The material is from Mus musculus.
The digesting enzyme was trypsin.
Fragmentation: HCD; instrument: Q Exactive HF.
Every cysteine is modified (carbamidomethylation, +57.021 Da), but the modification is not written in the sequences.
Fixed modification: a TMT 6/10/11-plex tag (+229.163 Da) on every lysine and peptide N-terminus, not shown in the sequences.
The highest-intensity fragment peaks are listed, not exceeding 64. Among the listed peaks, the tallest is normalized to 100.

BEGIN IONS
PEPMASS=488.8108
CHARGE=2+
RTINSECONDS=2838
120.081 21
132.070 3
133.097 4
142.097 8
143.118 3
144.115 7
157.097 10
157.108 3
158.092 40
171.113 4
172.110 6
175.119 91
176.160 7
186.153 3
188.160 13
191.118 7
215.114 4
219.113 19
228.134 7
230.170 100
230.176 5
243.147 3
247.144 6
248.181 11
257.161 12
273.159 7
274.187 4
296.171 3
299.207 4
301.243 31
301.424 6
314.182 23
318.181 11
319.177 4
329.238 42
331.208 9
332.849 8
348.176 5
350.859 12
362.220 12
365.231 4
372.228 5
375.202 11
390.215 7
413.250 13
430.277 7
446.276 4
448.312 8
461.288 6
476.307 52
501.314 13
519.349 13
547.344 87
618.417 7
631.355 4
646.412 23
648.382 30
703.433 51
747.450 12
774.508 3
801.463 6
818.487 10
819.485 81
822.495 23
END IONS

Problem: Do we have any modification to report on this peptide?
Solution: The answer is no.

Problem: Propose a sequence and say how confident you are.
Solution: VFAVGVR
Assignment confidence: confident

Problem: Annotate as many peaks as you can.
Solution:
  230.170 intact tag
  175.119 y1
  547.344 b3
  476.307 b2
  703.433 b5
  329.238 b1
  158.092 y1-NH3
  301.243 a1
  648.382 y6
  314.182 y3-NH3
  646.412 b4
  120.081 Imm-F
  219.113 int(FA)
  413.250 y4-NH3
  519.349 a3
  501.314 y5
  257.161 y2-NH3
  318.181 int(FAV)
  375.202 int(FAVG)
  157.097 int(VG)
  331.208 y3
  448.312 a2
  618.417 a4
  191.118 int(FA-CO)
  228.134 int(AVG)
  430.277 y4
  631.355 y6-NH3
  274.187 y2
  171.113 int(AV)
  143.118 int(AV-CO)
  157.108 y1-H2O

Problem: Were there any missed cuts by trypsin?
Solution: No site was missed.

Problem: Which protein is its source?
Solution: von Willebrand factor A domain-containing protein 2 (Vwa2, Q70UZ7), residues 179 to 185 (other genes whose proteins hold it: 1).

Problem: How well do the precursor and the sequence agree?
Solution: Error +0.2 ppm vs. calculated m/z 488.8107.

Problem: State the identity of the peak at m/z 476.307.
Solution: It is b2 at m/z 476.307: the first 2 residues (VF), charge 1+.